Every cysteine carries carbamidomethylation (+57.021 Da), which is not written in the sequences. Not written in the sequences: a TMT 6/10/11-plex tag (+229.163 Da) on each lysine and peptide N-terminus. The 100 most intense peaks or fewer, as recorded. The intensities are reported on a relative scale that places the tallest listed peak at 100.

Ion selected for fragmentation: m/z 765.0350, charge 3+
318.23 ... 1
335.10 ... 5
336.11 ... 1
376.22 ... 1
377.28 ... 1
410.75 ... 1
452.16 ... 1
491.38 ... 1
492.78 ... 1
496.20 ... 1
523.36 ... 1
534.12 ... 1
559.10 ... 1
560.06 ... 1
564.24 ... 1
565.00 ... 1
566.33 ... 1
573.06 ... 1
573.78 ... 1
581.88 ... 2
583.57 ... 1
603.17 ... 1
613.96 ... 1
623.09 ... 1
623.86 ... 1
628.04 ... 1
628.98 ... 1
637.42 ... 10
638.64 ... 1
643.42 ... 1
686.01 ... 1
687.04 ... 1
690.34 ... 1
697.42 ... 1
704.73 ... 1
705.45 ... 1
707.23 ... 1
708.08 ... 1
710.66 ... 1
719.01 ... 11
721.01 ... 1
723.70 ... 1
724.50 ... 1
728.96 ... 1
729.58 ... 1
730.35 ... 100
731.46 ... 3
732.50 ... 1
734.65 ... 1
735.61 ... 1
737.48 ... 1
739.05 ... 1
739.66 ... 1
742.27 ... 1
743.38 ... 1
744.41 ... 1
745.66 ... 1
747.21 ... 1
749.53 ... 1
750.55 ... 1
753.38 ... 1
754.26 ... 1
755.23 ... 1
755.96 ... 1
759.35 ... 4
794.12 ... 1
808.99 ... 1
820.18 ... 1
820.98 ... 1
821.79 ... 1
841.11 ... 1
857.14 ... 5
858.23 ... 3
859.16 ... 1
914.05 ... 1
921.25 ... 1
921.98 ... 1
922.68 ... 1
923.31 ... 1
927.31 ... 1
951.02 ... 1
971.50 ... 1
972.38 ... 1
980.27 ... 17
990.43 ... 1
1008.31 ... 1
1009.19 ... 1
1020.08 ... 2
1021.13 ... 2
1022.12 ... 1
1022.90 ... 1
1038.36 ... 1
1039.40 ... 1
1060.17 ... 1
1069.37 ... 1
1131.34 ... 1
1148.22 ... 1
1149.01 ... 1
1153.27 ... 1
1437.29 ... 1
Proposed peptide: SGSVFLTSHQYPFYDCR
Certainty: fairly confident, 90%
Modified residues: only the fixed ones; Molecular formula: C101[13C]4H150N25[15N]O30S; Precursor error: -0.2 ppm; Share of listed intensity explained: 15%; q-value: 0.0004; Observed mass: 2292.083 Da; Residues the ladder does not order: S1-Q10, P12-D15, C16-R17
Fragment annotation:
335.10 y2
637.42 b10 2+
719.01 b11 2+
857.14 y6
1020.08 y7

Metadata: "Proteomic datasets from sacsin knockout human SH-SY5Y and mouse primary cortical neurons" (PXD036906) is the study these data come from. Derived from Mus musculus. The digestion used trypsin. Fragmentation = CID. Fragment masses are of low resolution, good to about 0.5 m/z.